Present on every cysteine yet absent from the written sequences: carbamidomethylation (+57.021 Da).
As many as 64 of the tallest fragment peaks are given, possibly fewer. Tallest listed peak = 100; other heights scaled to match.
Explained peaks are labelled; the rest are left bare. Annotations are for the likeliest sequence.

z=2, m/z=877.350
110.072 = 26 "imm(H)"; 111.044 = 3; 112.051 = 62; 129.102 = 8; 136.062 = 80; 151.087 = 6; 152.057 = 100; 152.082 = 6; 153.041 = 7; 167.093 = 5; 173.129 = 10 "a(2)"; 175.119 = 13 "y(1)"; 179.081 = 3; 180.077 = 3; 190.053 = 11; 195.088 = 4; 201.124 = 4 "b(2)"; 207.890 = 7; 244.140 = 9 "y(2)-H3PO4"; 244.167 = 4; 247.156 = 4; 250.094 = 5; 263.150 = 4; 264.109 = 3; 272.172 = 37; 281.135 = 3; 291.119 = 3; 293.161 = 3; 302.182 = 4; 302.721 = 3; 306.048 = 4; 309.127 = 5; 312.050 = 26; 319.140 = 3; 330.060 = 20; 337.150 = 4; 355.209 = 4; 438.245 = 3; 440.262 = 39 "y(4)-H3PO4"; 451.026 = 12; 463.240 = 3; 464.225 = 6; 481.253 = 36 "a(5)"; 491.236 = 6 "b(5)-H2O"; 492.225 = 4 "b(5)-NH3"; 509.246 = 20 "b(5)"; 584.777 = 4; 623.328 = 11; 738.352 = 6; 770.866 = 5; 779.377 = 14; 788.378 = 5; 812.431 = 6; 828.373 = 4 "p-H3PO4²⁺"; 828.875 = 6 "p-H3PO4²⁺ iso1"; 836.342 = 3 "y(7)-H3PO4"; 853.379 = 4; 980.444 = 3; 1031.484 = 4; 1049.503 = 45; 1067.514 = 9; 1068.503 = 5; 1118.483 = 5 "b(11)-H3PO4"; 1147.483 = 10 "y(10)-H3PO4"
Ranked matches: {"SINGHPVDDNS(+79.97)PVS(+79.97)R": "90%"}
Chemical formula: C65H106N22O31P2
Matched intensity: 25%
Bonds covered: 3 of 14
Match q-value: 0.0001
Source protein: GATA type zinc finger protein asd-4 (asd-4, Q9HEV5)
Position in protein: 118-132
Taxon: Neurospora crassa
Neutral mass: 1752.685 Da
Order taken from the database: S1-I2, N3-H5, P6-S14

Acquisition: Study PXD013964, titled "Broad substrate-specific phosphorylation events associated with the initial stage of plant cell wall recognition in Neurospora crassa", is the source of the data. Material from Neurospora crassa was analysed. The proteins underwent trypsin digestion. Instrument | Q Exactive.